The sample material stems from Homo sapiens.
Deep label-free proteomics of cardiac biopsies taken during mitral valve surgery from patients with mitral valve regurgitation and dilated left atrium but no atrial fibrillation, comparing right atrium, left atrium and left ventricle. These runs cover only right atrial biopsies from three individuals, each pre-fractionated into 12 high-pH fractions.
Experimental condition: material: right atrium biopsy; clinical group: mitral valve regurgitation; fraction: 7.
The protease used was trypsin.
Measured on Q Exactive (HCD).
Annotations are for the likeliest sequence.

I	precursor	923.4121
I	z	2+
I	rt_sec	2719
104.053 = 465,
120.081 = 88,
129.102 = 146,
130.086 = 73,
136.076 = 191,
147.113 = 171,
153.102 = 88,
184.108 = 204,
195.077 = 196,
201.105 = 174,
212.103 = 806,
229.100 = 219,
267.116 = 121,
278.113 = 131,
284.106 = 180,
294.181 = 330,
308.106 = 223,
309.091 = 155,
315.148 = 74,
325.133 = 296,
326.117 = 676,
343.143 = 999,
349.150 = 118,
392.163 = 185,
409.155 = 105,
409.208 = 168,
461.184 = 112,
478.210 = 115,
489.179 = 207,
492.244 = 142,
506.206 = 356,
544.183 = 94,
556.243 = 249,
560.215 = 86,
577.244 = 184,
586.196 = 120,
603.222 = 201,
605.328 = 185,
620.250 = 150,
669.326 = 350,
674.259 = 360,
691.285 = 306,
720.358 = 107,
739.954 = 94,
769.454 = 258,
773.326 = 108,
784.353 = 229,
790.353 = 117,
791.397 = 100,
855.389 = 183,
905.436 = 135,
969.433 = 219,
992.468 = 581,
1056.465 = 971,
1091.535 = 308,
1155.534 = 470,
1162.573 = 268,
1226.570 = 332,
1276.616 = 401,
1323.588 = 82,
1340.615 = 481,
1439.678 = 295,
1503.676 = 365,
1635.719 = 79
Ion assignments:
mz,ion
343.14,b3
1056.47,y9
212.10,b2
326.12,b3-NH3
992.47,y9-CH4SO
1340.62,y12
1155.53,y10
104.05,immonium M
1276.62,y12-CH4SO
1503.68,y13
674.26,b6-NH3
506.21,b4
669.33,y5
1226.57,y11
294.18,y2
1091.54,y10-CH4SO
691.29,b6
325.13,b3-H2O
1439.68,y13-CH4SO
1162.57,y11-CH4SO
556.24,y4
784.35,y6
229.10,internal-PM
969.43,y8
489.18,b4-NH3
184.11,a2
603.22,b5-NH3
195.08,b2-NH3
136.08,immonium Y
605.33,y5-CH4SO
392.16,internal-PMY
577.24,internal-PMYNA
855.39,y7
201.11,internal-PM-CO
147.11,y1
409.21,y3
620.25,b5
129.10,y1-H2O
492.24,y4-CH4SO
905.44,y8-CH4SO
278.11,internal-YN
349.15,internal-YNA
790.35,b7
478.21,a4
773.33,b7-NH3
720.36,y6-CH4SO
409.16,internal-MYN
791.40,y7-CH4SO
120.08,immonium F
1323.59,y12-NH3
1635.72,b15-CH4SO
315.15,a3
130.09,y1-NH3
Best hit: NPMYNAVSNADLM(ox)DFK
Match confidence: near certain
Calculated mass: 1844.8073 Da
Mass error: +1.3 ppm
From protein: Natriuretic peptides A (NPPA, P01160)
Taxon: Homo sapiens
Precursor neutral mass: 1844.810 Da
Peptide ends: one end was not made by the enzyme
Order taken from the database: N1-P2